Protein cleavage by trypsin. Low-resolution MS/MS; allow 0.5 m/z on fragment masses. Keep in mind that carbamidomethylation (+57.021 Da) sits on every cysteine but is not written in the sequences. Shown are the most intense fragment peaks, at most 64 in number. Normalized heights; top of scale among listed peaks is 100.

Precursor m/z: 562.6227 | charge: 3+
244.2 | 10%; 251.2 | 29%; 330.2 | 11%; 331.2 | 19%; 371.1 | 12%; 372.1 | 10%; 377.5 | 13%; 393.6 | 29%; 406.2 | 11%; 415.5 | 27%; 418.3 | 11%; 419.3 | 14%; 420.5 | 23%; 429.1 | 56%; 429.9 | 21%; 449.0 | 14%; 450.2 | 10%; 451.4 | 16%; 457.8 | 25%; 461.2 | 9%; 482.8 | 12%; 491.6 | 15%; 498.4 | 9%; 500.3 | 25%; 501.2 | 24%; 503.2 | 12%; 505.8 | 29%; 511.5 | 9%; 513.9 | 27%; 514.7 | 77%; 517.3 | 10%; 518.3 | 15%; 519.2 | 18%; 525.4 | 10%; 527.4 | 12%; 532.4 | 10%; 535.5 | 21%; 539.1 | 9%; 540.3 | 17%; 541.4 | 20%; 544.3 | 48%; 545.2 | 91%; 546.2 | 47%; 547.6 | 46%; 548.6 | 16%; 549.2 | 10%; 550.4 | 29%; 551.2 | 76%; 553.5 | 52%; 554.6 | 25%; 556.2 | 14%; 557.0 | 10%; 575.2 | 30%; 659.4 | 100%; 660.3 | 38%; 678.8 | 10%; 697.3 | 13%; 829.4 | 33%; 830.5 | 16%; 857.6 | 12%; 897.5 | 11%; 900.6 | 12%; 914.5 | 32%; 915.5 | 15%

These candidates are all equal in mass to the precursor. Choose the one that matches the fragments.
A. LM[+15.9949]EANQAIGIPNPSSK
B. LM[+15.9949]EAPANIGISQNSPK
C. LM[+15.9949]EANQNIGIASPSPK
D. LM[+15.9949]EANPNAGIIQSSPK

D
Matched b and y ions per candidate: 6 for A, 7 for B, 5 for C and 14 for D.

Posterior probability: 99%
Assignments: y2 at 244.2, y3 at 331.2, y8++ at 415.5, y4 at 418.3, b8++ at 429.1, b9++ at 457.8, b4 at 461.2, b10++ at 514.7, y11++ at 556.2, b5 at 575.2, y6 at 659.4, y6 M+1 at 660.3, y8 at 829.4, y8 M+1 at 830.5, y9 at 900.6, b9 at 914.5, b9 M+1 at 915.5